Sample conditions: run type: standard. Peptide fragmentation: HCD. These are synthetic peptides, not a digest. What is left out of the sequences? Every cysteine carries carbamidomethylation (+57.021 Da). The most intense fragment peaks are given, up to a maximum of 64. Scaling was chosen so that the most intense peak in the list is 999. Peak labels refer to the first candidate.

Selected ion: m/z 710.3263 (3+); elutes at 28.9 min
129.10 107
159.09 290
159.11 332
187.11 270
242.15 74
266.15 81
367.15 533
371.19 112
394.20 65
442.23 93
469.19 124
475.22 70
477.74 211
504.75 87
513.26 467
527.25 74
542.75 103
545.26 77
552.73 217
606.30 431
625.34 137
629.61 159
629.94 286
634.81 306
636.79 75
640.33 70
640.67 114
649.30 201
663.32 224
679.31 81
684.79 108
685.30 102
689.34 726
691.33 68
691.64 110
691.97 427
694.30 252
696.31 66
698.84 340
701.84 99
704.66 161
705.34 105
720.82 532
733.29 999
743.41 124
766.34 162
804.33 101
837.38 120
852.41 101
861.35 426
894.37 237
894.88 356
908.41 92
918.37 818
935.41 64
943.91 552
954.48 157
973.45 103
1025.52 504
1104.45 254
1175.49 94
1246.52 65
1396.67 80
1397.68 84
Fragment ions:
733.29	y6
367.15	y6²⁺
804.33	y7
861.35	y8
918.37	y9
1104.45	y10
552.73	y10²⁺
1175.49	y11
1246.52	y12
720.82	y14²⁺
689.34	b6
442.23	b8²⁺
954.48	b9
477.74	b9²⁺
1025.52	b10
513.26	b10²⁺
606.30	b11²⁺
634.81	b12²⁺
663.32	b13²⁺
1396.67	b14
698.84	b14²⁺
504.75	b10-NH3²⁺
266.15	internal-PPA
159.09	immonium W
1397.68	b14 isotope
Candidates:
1) FRSPSNPPAAWGGAPCEGDR: 90%
Mods: only the fixed ones
Molecular formula: C91H133N29O29S
Theoretical neutral mass: 2127.9545 Da
Matched intensity: 58%
Bonds covered: 8 of 19
Stretches of unproven order: F1-N6, P15-R20